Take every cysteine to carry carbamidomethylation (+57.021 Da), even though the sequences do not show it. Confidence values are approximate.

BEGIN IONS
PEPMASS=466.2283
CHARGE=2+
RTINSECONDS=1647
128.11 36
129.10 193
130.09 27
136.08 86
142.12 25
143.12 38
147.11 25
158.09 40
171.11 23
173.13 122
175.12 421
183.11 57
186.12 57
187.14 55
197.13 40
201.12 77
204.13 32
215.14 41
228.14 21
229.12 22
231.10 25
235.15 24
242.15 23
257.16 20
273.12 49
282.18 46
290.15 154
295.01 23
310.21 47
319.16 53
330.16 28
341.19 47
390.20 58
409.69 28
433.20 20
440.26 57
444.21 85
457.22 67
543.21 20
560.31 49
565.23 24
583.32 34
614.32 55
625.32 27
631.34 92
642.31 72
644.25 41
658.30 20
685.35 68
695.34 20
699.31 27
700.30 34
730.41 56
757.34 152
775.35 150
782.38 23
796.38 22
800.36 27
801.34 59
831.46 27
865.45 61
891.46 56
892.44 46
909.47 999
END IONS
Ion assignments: y1 +R 175.12, y2 +D 290.15, y6(2+) 409.69, b2 +IT 215.14, b5 +LYE(+21.98) 642.31, b6 +D 757.34, y1-NH3 158.09, y2-NH3 273.12, y5-H2O 699.31, y5-NH3 700.30, y6-H2O 800.36, y6-NH3 801.34, b2-H2O 197.13, b3-H2O 310.21, a2 187.14, a5 614.32, precursor-H2O(2+) 457.22, internal LYE(+21.98)D 543.21, imm(Y) 136.08
Best candidate: ITLYEDR with a sodium ion in place of a proton (+21.982 Da); the site is not settled
Conf.: fairly high, 90%
Neutral mass: 930.442 Da

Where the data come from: Sample organism: Homo sapiens. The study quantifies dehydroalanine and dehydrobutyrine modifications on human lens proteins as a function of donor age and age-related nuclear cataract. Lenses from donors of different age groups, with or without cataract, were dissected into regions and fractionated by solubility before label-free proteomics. Conditions of this sample: material: lens fiber cells; extract: urea-insoluble fraction. For digestion, trypsin was used. Instrument: Q Exactive (fragmentation by HCD).